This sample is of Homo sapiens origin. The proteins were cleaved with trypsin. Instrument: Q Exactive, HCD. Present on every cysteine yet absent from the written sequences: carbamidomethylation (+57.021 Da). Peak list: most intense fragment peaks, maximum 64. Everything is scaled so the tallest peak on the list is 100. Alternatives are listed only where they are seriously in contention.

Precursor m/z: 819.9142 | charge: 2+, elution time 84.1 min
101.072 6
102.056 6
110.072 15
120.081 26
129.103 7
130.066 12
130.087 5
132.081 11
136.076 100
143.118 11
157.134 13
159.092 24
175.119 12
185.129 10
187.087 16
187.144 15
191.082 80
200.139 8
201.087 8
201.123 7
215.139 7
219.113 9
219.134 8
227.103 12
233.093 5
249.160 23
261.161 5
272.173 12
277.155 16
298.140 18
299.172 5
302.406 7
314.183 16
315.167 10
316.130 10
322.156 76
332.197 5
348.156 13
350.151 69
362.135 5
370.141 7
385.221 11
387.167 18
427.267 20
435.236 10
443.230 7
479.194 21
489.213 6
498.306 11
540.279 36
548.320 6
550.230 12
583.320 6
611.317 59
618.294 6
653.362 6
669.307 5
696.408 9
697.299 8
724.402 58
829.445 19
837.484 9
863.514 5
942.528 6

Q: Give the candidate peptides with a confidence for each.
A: YWEAFLPEAK[GG]AIS (confidence 99%)

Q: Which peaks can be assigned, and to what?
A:
136.076,immonium Y
322.156,a2
350.151,b2
611.317,internal PEAK[GG]A
724.402,internal PEAK[GG]AI
540.279,internal PEAK[GG]
120.081,immonium F
159.092,immonium W
479.194,b3
427.267,internal K[GG]AI
829.445,y7
387.167,internal WEA
298.140,internal PEA
348.156,internal EAF
550.230,b4
385.221,internal AK[GG]A
498.306,internal AK[GG]AI
219.134,y2
697.299,b5
201.123,y2-H2O
102.056,immonium E
942.528,y8
669.307,a5
332.197,internal AFL

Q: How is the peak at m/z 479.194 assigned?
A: The ion b3 accounts for m/z 479.194: the first 3 residues (YWE), charge 1+.

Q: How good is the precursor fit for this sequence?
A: The expected m/z is 819.9118, making the error +3.0 ppm.

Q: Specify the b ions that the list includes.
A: b2, b3, b4 and b5.